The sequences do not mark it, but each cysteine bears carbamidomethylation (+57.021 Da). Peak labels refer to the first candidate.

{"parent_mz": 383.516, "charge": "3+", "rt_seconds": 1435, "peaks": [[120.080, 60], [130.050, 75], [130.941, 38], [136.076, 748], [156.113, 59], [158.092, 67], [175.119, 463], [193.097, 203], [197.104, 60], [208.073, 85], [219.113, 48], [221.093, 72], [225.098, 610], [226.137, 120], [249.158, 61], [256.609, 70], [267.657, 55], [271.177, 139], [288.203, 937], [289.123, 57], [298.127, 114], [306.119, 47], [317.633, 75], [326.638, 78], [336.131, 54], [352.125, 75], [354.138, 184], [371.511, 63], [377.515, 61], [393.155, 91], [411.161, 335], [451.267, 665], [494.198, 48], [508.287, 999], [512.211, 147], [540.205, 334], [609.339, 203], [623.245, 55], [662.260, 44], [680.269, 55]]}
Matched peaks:
175.119 → y1 +R
288.203 → y2 +I
451.267 → y3 +Y
226.137 → y3^2+
508.287 → y4 +G
609.339 → y5 +T
225.098 → b2 +SH
354.138 → b3 +E
411.161 → b4 +G
540.205 → b5 +E
158.092 → y1-NH3
271.177 → y2-NH3
336.131 → b3-H2O
393.155 → b4-H2O
623.245 → b6-H2O
680.269 → b7-H2O
197.104 → a2
512.211 → a5
377.515 → p-H2O^3+
193.097 → internal-GY-CO
221.093 → internal-GY
136.076 → Imm-Y
Top hit: SHEGETGYIR (confidence 99%)
Modifications: none; Chemical formula: C48H73N15O18; Calculated mass: 1147.5258 Da; Share of listed intensity explained: 85%

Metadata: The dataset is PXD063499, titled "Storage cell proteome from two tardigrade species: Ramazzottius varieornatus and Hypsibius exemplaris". Species in the dataset: Ramazzottius varieornatus and Hypsibius exemplaris. Experimental condition: material: storage cells; treatment: starved 48 h. enzyme=trypsin. Mass spectrometer: Orbitrap Exploris 480. Fragmentation method: HCD.